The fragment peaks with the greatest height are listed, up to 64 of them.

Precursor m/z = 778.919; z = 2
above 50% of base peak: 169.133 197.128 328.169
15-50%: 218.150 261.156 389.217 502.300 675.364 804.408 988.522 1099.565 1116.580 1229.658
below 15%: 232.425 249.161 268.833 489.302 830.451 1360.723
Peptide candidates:
1) PVMIQALEGESAIAK (99%)
Mods: none
Monoisotopic mass: 1555.8280 Da
Explained intensity: 79%
Bond coverage: 8 of 14
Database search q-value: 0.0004
Measured neutral mass: 1555.823 Da
Ion assignments: 197.128 -> b2, 169.133 -> a2, 328.169 -> b3, 1116.580 -> y11, 988.522 -> y10, 218.150 -> y2, 1229.658 -> y12, 1099.565 -> y11-17, 804.408 -> y8, 675.364 -> y7, 1360.723 -> y13, 489.302 -> y5

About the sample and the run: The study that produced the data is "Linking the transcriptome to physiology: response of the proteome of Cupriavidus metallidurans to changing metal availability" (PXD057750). The sample comes from Cupriavidus metallidurans CH34. The sample: medium: Tris-buffered mineral salt medium with sodium gluconate. enzyme=trypsin. The measurements used Orbitrap Exploris 480 as the mass spectrometer and HCD for fragmentation.